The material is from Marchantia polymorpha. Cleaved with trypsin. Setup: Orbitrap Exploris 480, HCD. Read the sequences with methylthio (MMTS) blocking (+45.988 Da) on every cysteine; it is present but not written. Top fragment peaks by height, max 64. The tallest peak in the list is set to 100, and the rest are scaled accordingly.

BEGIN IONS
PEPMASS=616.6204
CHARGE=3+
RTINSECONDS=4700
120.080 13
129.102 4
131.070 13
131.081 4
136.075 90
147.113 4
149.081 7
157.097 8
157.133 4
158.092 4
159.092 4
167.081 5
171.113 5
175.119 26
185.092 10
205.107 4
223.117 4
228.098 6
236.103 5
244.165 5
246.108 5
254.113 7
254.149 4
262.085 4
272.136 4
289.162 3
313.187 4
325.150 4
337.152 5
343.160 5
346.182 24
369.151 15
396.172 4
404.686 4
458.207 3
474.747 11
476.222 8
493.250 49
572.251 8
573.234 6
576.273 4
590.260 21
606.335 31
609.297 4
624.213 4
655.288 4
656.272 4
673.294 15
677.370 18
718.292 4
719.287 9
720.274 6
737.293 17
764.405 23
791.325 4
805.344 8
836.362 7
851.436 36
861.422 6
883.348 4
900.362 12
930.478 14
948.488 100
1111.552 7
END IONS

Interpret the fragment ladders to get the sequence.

From precursor m/z 616.6204 and charge 3+, the neutral mass comes to 1846.839 Da.

y ions read from the C-terminal end; the starting point is water plus a proton (19.018):
y1 175.119: +156.101 = R
y2 289.162: +114.043 = N
y3 346.182: +57.020 = G
y4 493.250: +147.068 = F
y5 606.335: +113.085 = L/I
y6 677.370: +71.035 = A
y7 764.405: +87.035 = S
y8 851.436: +87.031 = S
y9 948.488: +97.052 = P
y10 1111.552: +163.064 = Y
Last y ion to MH+: 736.29 = residues not identified by this step

b series, read from the N-terminus, beginning at a proton (1.007):
b2 171.113: +170.106 = a gap (could be A + V, or G + L/I, in either order)
b ion 590.260: +419.147 = residues not identified by this step
b ion 737.293: +147.033 = M(+15.99)
b ion 900.362: +163.069 = Y

Putting the steps together: (170.106 Da)(419.147 Da)M(+15.99)YPSSALFGNR. This is not a full sequence. L = Leu or Ile.

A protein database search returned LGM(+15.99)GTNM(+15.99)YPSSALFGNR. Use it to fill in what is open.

170.106: LG, 170.106 by calculation
419.147: M(+15.99)GTN, 419.147 by calculation
Whole peptide: calculated 1846.834 Da, measured 1846.839.

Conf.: confident, 99%
Explained peaks:
948.488,y9
136.075,Y immonium
493.250,y4
851.436,y8
606.335,y5
175.119,y1
346.182,y3
764.405,y7
590.260,b6
677.370,y6
737.293,b7
673.294,b7-64
930.478,y9-18
120.080,F immonium
900.362,b8
474.747,y9(2+)
185.092,internal PS
719.287,b7-18
157.097,internal PS-28
572.251,b6-18
836.362,b8-64
1111.552,y10
720.274,b7-17
228.098,internal SSA-18
573.234,b6-17
171.113,b2
246.108,internal SSA
343.160,internal PSSA
167.081,internal PS-18
262.085,internal NM(+15.99)
272.136,y2-17
158.092,y1-17
254.149,b3-64
458.207,b5-18
289.162,y2